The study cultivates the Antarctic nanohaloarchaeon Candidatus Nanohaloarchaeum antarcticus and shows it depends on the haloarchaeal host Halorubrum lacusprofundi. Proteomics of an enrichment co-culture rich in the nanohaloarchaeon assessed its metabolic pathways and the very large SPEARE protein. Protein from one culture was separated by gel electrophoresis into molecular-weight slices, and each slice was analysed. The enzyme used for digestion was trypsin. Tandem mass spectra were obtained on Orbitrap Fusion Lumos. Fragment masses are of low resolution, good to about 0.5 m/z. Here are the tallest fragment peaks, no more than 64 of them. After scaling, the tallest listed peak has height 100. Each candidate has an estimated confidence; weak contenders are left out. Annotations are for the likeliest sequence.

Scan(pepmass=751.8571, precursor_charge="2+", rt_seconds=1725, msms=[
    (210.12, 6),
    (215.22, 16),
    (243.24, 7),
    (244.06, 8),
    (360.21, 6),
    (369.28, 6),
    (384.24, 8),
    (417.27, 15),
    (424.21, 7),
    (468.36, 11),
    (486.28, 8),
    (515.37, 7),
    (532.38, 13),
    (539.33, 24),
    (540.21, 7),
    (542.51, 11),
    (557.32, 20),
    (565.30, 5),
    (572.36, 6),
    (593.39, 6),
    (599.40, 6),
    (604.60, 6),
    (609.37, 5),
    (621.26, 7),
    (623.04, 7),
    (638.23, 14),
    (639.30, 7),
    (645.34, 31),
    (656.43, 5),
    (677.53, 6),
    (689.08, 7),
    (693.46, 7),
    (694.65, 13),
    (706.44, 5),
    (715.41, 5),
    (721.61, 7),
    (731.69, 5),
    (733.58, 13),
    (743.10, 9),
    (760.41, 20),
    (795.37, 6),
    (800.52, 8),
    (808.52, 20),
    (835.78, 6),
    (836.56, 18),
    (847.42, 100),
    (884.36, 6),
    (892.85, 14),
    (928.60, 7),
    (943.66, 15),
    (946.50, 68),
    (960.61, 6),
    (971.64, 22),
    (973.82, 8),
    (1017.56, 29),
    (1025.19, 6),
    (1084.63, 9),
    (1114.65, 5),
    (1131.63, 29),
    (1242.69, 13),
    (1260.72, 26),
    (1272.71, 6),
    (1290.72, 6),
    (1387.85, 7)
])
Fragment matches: 360.21 is y4 | 532.38 is y5 | 645.34 is y6 | 760.41 is y7 | 847.42 is y8 | 424.21 is y8^2 | 946.50 is y9 | 1017.56 is y10 | 1131.63 is y11 | 1260.72 is y12 | 243.24 is b2 | 486.28 is b4 | 557.32 is b5 | 656.43 is b6 | 971.64 is b9 | 515.37 is y5-17 | 928.60 is y9-18 | 1114.65 is y11-17 | 1242.69 is y12-18 | 468.36 is b4-18 | 539.33 is b5-18 | 638.23 is b6-18 | 715.41 is a7 | 215.22 is a2 or y2-17 | 743.10 is precursor-18^2
Assignment: EIENAVSDID(cam)GAGR
Certainty: 50%
Competing matches: other (50%)
Precursor neutral mass: 1501.700 Da